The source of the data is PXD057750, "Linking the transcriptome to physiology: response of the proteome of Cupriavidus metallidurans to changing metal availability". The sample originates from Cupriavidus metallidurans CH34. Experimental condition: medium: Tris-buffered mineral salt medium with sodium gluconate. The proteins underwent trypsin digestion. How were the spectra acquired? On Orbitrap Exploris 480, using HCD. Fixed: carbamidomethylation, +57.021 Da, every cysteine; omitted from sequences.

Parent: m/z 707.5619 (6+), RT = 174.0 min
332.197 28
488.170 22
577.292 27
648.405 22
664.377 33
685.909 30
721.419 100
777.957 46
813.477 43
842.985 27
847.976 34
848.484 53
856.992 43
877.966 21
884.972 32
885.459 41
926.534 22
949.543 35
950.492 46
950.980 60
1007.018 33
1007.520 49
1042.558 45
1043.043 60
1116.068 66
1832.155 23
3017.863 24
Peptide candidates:
1. ISANRRPFLLTTALASLALFALMSYLLRHYQSEGFLR 90%
PTMs: none; Chemical formula: C196H311N53O50S; Calculated monoisotopic mass: 4239.3143 Da; Precursor error: +3.2 ppm; Backbone bonds with an ion: 10 of 36; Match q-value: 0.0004; Taxon: Cupriavidus metallidurans
Annotated peaks:
ion	m/z
internal ALF	332.20
b12++	685.91
b13++	721.42
b14++	777.96
b15++	813.48
b16-H2O++	847.98
b16-NH3++	848.48
b16++	856.99
y14++	884.97
y15++	950.49
y16++	1007.02
y16++ isotope	1007.52
y17++	1042.56
y18++	1116.07